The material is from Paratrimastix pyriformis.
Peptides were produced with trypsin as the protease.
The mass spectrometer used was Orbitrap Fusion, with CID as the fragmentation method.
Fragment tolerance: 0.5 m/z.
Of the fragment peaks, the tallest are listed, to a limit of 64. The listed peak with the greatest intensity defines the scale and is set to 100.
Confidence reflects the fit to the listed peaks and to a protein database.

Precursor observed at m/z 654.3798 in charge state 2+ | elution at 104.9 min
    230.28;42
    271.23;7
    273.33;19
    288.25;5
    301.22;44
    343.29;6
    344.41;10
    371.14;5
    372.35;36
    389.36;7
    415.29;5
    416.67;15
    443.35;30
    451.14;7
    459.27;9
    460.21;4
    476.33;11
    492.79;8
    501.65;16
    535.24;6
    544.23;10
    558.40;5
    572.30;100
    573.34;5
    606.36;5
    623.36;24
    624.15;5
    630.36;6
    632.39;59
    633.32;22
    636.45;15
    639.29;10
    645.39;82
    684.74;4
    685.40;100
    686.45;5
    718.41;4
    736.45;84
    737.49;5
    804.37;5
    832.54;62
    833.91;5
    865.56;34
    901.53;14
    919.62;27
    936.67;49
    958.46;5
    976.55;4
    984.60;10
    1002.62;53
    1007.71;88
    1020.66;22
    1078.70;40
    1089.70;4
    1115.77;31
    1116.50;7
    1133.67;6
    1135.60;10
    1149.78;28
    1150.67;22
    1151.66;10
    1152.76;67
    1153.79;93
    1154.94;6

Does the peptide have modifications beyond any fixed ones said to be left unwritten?
Yes, as follows: a TMT 6/10/11-plex tag on the N-terminus.

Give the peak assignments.
y2 288.25; y3 389.36; y4 476.33; y5 623.36; y6 736.45; y7 865.56; y8 936.67; y9 1007.71; b1 301.22; b2 372.35; b3 443.35; b4 572.30; b5 685.40; b6 832.54; b7 919.62; b8 1020.66; b9 1133.67; y2-NH3 271.23; y4-NH3 459.27; y5-NH3 606.36; y6-H2O 718.41; b7-H2O 901.53; b8-H2O 1002.62; a1 273.33; a2 344.41; a3 415.29; prec-H2O^2 645.39; b4+i 573.34; b5+i 686.45; y6+i 737.49

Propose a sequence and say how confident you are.
(+229.16)-AAAELFSTIR
ID confidence: 99%